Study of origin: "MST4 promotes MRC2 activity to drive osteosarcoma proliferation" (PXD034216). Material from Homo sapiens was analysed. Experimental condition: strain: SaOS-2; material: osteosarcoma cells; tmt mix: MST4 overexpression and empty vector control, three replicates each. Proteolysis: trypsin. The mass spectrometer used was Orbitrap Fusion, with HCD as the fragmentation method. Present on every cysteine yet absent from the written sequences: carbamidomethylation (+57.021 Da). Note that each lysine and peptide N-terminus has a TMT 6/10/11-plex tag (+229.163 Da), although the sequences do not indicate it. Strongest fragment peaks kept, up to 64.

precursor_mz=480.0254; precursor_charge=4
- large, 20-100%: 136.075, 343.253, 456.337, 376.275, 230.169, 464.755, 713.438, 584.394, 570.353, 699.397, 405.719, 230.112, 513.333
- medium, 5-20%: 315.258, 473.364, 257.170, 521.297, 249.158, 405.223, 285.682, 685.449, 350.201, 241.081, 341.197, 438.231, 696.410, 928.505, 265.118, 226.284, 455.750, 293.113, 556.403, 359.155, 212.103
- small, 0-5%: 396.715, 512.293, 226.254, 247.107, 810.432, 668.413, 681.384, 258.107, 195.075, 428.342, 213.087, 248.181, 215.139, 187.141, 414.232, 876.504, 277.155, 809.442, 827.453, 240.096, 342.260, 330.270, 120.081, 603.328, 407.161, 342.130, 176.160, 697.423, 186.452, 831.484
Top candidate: ILQEYITQEGHK (confidence 99%)
Mods: only the fixed ones
Calculated monoisotopic mass: 1916.0773 Da
Precursor mass error: -2.5 ppm
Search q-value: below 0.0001
Organism: Homo sapiens
Measured neutral mass: 1916.072 Da
Fragment assignments: 376.28 is y1; 513.33 is y2; 257.17 is y2++; 570.35 is y3; 285.68 is y3++; 699.40 is y4; 350.20 is y4++; 827.45 is y5; 414.23 is y5++; 928.51 is y6; 464.76 is y6++; 521.30 is y7++; 343.25 is b1; 456.34 is b2; 584.39 is b3; 713.44 is b4; 876.50 is b5; 681.38 is y4-H2O; 341.20 is y4-H2O++; 809.44 is y5-H2O; 810.43 is y5-NH3; 405.22 is y5-H2O++; 405.72 is y5-NH3++; 455.75 is y6-H2O++; 512.29 is y7-H2O++; 696.41 is b4-NH3; 315.26 is a1; 428.34 is a2; 556.40 is a3; 187.14 is int IT-CO; 212.10 is int TQ-H2O; 215.14 is int IT; 230.11 is int TQ; 240.10 is int QE-H2O; 249.16 is int YI-CO; 258.11 is int QE; 265.12 is int EY-CO; 277.16 is int YI; 293.11 is int EY; 359.16 is int TQE; 136.08 is immonium Y; 230.17 is whole tag